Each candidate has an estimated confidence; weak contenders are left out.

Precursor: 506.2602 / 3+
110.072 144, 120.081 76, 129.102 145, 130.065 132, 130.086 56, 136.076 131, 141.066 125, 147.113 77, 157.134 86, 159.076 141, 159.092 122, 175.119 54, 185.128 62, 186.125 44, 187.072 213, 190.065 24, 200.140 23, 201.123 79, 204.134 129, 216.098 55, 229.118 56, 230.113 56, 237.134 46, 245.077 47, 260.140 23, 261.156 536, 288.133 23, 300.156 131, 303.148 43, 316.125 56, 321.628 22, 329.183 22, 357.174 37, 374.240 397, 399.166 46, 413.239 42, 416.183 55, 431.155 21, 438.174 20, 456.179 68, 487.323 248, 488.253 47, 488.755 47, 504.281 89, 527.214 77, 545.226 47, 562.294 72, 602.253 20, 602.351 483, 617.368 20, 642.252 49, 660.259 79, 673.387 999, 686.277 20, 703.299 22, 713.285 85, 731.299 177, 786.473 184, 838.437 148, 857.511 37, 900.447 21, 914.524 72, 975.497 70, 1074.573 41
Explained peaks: 147.11 y1 +K, 204.13 y2 +G, 261.16 y3 +G, 374.24 y4 +L, 487.32 y5 +I, 602.35 y6 +D, 673.39 y7 +A, 786.47 y8 +I, 857.51 y9 +A, 914.52 y10 +G, 187.07 b2 +AD, 660.26 b6, 731.30 b7 +A, 129.10 y1-H2O, 130.09 y1-NH3, 186.13 y2-H2O, 642.25 b6-H2O, 713.29 b7-H2O, 159.08 a2, 157.13 internal AI-CO, 185.13 internal AI, 201.12 internal DI-CO, 229.12 internal DI, 230.11 internal TGA, 245.08 internal DE, 260.14 internal WT-CO, 288.13 internal WT, 300.16 internal IAD, 413.24 internal IADI, 431.16 internal DEW, 159.09 imm(W)
Proposed sequence: ADEWTGAIADILGGK
How sure: 99%
Modified residues: none | Matched intensity: 72% | Backbone bonds with an ion: 11 of 14 | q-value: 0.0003 | From protein: Alanine--tRNA ligase (NEMVEDRAFT_v1g189992, A7SHU9) | Species: Nematostella vectensis | Precursor neutral mass: 1515.759 Da

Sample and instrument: The sample comes from Nematostella vectensis. The digestion used trypsin. The instrument was Q Exactive. Fragments with a clear isotope pattern were recalculated as singly charged ions.